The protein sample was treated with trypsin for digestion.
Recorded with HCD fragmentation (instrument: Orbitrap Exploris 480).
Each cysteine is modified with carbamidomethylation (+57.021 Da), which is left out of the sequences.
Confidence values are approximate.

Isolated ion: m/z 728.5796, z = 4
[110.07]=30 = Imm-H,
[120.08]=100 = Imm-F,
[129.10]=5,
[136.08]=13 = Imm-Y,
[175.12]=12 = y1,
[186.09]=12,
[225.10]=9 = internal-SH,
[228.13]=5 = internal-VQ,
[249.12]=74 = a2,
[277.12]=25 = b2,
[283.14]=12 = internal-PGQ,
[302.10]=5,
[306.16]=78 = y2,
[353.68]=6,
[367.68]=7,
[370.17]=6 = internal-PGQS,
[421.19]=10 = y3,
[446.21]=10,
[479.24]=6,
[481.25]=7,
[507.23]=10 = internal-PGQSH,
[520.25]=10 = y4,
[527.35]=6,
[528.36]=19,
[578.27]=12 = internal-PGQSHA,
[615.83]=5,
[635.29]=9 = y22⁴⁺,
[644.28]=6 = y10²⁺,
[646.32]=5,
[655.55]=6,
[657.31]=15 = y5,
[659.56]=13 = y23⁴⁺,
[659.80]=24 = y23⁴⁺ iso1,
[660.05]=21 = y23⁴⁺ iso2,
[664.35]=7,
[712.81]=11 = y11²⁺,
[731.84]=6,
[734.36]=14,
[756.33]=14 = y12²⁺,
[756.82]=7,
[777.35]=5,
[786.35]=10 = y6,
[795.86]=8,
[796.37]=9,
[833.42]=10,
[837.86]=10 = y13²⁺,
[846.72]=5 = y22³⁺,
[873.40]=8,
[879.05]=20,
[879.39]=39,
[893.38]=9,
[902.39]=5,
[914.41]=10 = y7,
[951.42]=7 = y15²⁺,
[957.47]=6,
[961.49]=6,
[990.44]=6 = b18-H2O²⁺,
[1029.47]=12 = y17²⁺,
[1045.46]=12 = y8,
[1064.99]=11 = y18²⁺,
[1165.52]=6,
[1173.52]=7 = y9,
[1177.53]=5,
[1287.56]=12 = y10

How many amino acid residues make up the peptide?
Number of residues: 25.

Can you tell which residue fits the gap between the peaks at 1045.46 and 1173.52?
For a gap of 128.06, the match is glutamine (Q), with residue mass 128.06.

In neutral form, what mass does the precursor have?
By the relation M = (m/z − 1.00728) × 4, M is 2910.289 Da.

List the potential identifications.
FEPGQSHAGVVQYSHNQMQEHVDMR [99%]